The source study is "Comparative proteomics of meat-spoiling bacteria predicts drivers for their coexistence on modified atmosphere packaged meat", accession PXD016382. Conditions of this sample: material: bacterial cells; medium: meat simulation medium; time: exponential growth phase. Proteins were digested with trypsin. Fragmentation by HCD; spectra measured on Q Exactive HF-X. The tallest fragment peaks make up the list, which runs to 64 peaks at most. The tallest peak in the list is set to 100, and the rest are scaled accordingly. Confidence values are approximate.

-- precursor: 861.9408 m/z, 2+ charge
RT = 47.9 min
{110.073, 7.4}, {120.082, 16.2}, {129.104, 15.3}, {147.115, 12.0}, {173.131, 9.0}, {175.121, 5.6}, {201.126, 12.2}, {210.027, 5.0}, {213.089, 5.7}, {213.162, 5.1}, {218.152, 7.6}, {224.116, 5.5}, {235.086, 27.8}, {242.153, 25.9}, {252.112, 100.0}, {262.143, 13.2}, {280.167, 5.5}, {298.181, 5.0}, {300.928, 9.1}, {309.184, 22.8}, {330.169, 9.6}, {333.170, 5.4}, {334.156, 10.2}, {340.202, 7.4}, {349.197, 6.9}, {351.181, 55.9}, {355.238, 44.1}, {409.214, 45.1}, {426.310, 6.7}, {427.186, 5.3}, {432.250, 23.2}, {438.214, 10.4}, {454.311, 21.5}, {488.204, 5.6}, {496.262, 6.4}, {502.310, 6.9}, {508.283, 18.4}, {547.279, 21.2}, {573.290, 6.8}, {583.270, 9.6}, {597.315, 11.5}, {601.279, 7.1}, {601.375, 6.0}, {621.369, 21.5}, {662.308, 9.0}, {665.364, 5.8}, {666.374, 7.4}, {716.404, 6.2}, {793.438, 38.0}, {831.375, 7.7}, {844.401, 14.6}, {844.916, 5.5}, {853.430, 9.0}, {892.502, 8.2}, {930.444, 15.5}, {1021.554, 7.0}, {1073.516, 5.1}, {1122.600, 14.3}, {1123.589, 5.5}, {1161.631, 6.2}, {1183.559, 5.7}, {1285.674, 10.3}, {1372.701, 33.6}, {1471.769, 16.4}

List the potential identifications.
NHVSYTEVPVTFMAK
Posterior probability: 0.99
Not ruled out: none found

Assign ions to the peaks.
147.115	y1+
218.152	y2+
349.197	y3+
496.262	y4+
597.315	y5+
793.438	y7+
892.502	y8+
1021.554	y9+
1122.600	y10+
1285.674	y11+
1372.701	y12+
1471.769	y13+
252.112	b2+
351.181	b3+
438.214	b4+
601.279	b5+
831.375	b7+
930.444	b8+
129.104	y1-H2O+
201.126	y2-NH3+
235.086	b2-NH3+
333.170	b3-H2O+
334.156	b3-NH3+
583.270	b5-H2O+
224.116	a2+
853.430	precursor-NH3++
280.167	internal PVT-H2O
298.181	internal PVT
330.169	internal TEV
110.073	Imm-H
120.082	Imm-F

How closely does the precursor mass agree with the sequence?
Theory gives m/z 861.9296; the error is then +13.0 ppm.

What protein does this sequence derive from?
DUF4422 domain-containing protein (KIJ07_04150, A0ABS7V2L9, Leuconostoc gelidum), residues 224 to 238; the same sequence is also encoded elsewhere (other genes: 2).

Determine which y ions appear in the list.
y1, y2, y3, y4, y5, y7, y8, y9, y10, y11, y12 and y13.

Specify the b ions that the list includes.
b2, b3, b4, b5, b7 and b8.